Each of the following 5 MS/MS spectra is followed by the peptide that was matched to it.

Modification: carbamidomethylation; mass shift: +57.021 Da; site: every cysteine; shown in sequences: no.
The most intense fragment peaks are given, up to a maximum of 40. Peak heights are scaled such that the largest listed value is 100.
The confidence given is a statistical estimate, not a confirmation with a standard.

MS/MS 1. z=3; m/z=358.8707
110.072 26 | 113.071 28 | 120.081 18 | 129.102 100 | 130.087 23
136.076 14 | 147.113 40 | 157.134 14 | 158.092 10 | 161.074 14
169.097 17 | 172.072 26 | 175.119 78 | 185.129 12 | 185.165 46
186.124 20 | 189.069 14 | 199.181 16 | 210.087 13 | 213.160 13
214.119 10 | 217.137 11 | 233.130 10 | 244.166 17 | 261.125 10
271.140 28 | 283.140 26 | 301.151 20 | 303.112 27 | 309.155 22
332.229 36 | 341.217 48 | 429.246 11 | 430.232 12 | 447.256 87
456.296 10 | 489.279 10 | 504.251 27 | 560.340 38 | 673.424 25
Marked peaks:
129.10 → y1-H2O
130.09 → y1-NH3
147.11 → y1
186.12 → a2
214.12 → b2
271.14 → b3
301.15 → internal N(deam)GK
303.11 → internal NGM
332.23 → y3
429.25 → y4-H2O
430.23 → y4-NH3
447.26 → y4
560.34 → y5
673.42 → y6
Peptide: VNGMLLN(deam)GKK
Chance of being right: 99%

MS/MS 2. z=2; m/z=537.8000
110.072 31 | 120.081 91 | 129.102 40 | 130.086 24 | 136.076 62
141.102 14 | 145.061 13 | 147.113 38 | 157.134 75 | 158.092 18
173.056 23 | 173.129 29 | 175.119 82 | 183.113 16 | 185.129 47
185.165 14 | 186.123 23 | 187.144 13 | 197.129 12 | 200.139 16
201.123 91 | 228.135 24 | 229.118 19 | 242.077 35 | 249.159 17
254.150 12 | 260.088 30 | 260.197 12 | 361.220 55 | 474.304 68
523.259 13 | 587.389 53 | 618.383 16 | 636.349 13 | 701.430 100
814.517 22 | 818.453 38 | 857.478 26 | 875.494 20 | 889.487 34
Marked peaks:
145.06 → a2
158.09 → y1-NH3
173.06 → b2
175.12 → y1
242.08 → b3-H2O
260.09 → b3
361.22 → y3
474.30 → y4
587.39 → y5
701.43 → y6
814.52 → y7
Peptide: DGSLNLISVR picked at isotope +1
Chance of being right: 90%

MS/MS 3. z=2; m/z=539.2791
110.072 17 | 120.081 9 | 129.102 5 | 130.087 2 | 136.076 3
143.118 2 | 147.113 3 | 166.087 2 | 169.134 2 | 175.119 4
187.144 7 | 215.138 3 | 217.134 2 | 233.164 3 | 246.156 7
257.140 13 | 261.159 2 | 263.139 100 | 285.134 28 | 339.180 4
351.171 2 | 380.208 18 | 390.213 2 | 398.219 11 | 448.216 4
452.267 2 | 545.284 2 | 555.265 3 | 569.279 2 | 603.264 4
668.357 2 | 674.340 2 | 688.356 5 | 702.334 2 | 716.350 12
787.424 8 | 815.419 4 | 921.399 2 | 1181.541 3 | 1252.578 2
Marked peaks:
110.07 → Imm-H
120.08 → Imm-F
166.09 → y1
233.16 → internal FI-CO
257.14 → a2
261.16 → internal FI
263.14 → y2
285.13 → b2
380.21 → b3-H2O
398.22 → b3
545.28 → b4
688.36 → a7
716.35 → b7
787.42 → a8
815.42 → b8
Peptide: HFIFGGGVPF
Chance of being right: 99%

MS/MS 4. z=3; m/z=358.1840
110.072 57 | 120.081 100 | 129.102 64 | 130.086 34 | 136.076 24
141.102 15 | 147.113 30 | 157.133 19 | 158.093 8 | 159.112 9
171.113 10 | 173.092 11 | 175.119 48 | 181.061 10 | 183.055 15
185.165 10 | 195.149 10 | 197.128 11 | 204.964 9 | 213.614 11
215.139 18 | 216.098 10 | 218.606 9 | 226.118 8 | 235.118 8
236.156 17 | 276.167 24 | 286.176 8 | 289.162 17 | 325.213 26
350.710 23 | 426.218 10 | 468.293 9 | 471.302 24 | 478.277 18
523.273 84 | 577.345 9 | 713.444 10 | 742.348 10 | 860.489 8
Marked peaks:
110.07 → Imm-H
120.08 → Imm-F
158.09 → y1-NH3
175.12 → y1
197.13 → internal VP
213.61 → y4++
216.10 → b2
235.12 → internal PH
289.16 → y3
426.22 → y4
523.27 → y5
Peptide: SQFSVPHGGR picked at isotope +1
Chance of being right: 99%

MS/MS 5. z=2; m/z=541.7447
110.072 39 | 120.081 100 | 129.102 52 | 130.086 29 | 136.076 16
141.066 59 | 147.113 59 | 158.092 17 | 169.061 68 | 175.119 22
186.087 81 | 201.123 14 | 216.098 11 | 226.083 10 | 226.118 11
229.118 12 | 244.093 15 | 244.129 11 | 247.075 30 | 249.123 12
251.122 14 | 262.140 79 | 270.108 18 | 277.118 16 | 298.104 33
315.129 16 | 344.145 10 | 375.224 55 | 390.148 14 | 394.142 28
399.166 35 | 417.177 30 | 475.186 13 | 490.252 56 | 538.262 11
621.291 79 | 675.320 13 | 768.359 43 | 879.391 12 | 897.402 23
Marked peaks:
120.08 → Imm-F
129.10 → y1-H2O
130.09 → y1-NH3
147.11 → y1
158.09 → a2
169.06 → b2-NH3
186.09 → b2
201.12 → internal DL-CO
216.10 → internal NE-CO
226.08 → internal NE-H2O
229.12 → internal DL
244.09 → internal NE
244.13 → y2-H2O
247.08 → internal MD
249.12 → internal EF-CO
262.14 → y2
277.12 → internal EF
298.10 → b3-NH3
315.13 → b3
344.15 → internal DLD
375.22 → y3
394.14 → internal FMD
475.19 → internal MDLD
490.25 → y4
621.29 → y5
768.36 → y6
879.39 → y7-H2O
897.40 → y7
Peptide: ANEFMDLDK
Chance of being right: 99%

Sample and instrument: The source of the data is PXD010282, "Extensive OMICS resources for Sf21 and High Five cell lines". Species listed for the study: Spodoptera frugiperda and Trichoplusia ni. Sample conditions: strain: Sf21; material: cells; extract: tryptic peptides, high pH reversed-phase prefractionated; method: MaxQuant Andromeda peak list, HCD FTMS. Digest: trypsin. Charge deconvolution was applied to those fragments whose charge was readable.